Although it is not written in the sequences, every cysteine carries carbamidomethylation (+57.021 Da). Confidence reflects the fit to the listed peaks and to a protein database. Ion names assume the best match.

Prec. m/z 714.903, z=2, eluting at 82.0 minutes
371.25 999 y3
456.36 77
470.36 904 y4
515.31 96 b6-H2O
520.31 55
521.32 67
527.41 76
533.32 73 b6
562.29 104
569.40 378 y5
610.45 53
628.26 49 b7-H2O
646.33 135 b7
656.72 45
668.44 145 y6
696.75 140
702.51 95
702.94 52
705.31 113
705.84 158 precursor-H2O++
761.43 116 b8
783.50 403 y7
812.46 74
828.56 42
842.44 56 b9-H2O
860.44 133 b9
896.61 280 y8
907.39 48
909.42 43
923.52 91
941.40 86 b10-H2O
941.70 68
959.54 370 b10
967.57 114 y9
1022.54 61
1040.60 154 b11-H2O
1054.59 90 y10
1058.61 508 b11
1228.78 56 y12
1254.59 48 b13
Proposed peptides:
* LSSSSAIDVVVPVR | 0.99
Modifications: none
Protein's organism: Prymnesium parvum
Measured neutral mass: 1427.791 Da

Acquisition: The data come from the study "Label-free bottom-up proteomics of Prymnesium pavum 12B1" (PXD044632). Organism: Prymnesium parvum. Experimental condition: strain: 12B1; material: lyophilized cell pellet; extract: tryptic peptides (urea/SDS lysate). Proteins were digested with trypsin. Note that the data were acquired on Orbitrap Fusion with CID fragmentation. MS2 resolution: low (0.5 m/z tolerance).